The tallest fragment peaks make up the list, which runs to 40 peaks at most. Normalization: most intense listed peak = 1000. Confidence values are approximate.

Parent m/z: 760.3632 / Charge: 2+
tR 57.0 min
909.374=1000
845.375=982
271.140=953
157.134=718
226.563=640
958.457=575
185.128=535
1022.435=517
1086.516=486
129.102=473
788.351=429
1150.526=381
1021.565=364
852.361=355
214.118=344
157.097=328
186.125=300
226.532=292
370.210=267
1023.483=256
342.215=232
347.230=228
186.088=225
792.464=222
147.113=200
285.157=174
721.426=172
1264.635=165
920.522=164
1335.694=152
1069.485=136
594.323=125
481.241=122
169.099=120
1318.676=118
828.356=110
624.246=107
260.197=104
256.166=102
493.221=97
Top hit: GVNVQLGPMMNM[+15.9949]GR
Confidence in the match: 80%
Alternatives: GVNVQLGPMM[+15.9949]NMGR (confidence 5%)
These differ only in where the modification sits.
Annotation under the best match: 129.102 [a2] | 157.097 [b2] | 271.140 [b3] | 342.215 [a4] | 370.210 [b4] | 481.241 [b5-NH3] | 493.221 [y4] | 594.323 [b6-NH3] | 845.375 [y8-CH4SO] | 852.361 [y7] | 909.374 [y8] | 958.457 [y9-CH4SO] | 1086.516 [y10-CH4SO] | 1150.526 [y10]
Likely co-fragmented peptide: AIANETQANFISIK (2+, m/z 760.41): 147.113 [y1] | 185.128 [b2] | 256.166 [b3] | 260.197 [y2] | 347.230 [y3] | 721.426 [y6] | 792.464 [y7] | 920.522 [y8] | 1021.565 [y9] | 1335.694 [y12]

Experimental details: Sample species: Fomitopsis pinicola. Peptides were generated by digestion with trypsin. Measurements were performed with Orbitrap Exploris 480 as the instrument.